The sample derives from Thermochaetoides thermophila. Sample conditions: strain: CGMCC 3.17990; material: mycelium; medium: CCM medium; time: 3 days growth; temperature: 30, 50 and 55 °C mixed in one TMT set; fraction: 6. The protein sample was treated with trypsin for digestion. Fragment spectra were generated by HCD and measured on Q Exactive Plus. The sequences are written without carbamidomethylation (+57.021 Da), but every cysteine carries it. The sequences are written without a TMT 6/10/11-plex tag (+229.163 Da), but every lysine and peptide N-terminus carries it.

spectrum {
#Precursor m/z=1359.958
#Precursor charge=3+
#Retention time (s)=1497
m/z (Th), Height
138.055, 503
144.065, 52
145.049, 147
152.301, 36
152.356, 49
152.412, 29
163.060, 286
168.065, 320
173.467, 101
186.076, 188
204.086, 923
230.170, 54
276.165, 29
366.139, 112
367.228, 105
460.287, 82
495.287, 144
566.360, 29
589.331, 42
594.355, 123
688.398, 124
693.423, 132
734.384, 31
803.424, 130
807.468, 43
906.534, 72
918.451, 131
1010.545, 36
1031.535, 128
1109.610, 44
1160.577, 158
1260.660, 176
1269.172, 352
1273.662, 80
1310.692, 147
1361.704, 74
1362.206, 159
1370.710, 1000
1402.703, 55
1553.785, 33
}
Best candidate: HQVVN[+1540.5285]VTQEIEIDDVEALTR
Posterior probability: 90%
Modifications: an N-glycan of composition HexNAc2Hex7 on N5
Bond coverage: 16 of 19
From protein: Uncharacterized protein (CTHT_0003710, G0RZP6)
Taxon: Chaetomium thermophilum
Precursor neutral mass: 4076.852 Da
Peak assignments: 138.055 HexNAc fragment oxonium; 144.065 HexNAc fragment oxonium; 168.065 HexNAc-2H2O oxonium; 186.076 HexNAc-H2O oxonium; 204.086 HexNAc oxonium; 230.170 intact tag; 276.165 y2; 366.139 HexHexNAc oxonium; 367.228 b1; 460.287 y4; 495.287 b2; 566.360 a3; 589.331 y5; 594.355 b3; 688.398 y6; 693.423 b4; 803.424 y7; 807.468 b5; 906.534 b6; 918.451 y8; 1031.535 y9; 1160.577 y10; 1269.172 Y0²⁺; 1273.662 y11; 1370.710 Y1²⁺; 1402.703 y12